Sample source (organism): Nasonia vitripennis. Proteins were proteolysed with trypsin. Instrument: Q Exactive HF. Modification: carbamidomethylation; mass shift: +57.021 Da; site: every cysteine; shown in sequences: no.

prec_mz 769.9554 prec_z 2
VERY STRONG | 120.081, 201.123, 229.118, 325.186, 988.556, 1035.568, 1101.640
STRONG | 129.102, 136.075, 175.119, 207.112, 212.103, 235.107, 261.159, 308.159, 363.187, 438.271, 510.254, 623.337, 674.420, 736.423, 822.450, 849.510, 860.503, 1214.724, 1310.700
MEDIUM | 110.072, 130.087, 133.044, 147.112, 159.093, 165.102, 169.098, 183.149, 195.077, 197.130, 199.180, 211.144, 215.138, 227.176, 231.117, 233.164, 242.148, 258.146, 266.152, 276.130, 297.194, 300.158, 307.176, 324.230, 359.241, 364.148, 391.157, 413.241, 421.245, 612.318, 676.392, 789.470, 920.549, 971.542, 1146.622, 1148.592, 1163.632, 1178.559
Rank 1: NPLIIQWTTLAIR [99%]
Calculated monoisotopic mass: 1537.8980 Da
Bonds covered: 8 of 12
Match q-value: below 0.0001
Taxon: Nasonia vitripennis
Measured neutral mass: 1537.896 Da
Stretches of unproven order: N1-P2, T8-L10, A11-I12
Assigned peaks: 175.119 y1; 359.241 y3; 674.420 y6; 860.503 y7; 988.556 y8; 1101.640 y9; 1214.724 y10; 212.103 b2; 325.186 b3; 438.271 b4; 195.077 b2-NH3; 307.176 b3-H2O; 308.159 b3-NH3; 421.245 b4-NH3; 297.194 a3; 324.230 internal-PLI; 159.093 W immonium
Apparently also in the isolation window: VEFQDALILFSEK/2 at m/z 769.91, with 147.112 y1; 229.118 b2; 363.187 y3; 510.254 y4; 623.337 y5; 736.423 y6; 849.510 y7; 920.549 y8; 1035.568 y9; 1163.632 y10; 1310.700 y11